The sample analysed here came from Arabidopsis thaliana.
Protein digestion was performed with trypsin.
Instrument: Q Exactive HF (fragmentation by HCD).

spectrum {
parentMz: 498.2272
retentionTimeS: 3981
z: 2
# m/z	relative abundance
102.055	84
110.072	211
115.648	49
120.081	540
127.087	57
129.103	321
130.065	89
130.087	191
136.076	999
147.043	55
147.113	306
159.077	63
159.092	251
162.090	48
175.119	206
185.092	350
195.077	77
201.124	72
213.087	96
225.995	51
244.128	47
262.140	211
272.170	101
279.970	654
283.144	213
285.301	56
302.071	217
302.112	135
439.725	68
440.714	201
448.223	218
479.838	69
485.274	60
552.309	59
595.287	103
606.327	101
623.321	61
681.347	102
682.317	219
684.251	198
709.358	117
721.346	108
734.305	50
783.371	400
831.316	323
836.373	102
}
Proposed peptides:
#1 DPTSFWDK - 0.99
Elemental formula: C46H62N10O15
Mass error: +0.2 ppm
Explained intensity: 44%
Bonds covered: 7 of 7
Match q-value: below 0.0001
Observed mass: 994.440 Da
Order not fixed by the main ion series: none
Peak identities: 120.081: imm F; 783.371: y6; 185.092: a2; 129.103: y1-H2O; 147.113: y1; 159.092: imm W; 682.317: y5; 448.223: y3; 262.140: y2; 440.714: y7++; 130.087: y1-NH3; 302.112: internal WD; 595.287: y4; 213.087: b2; 195.077: b2-H2O; 244.128: y2-H2O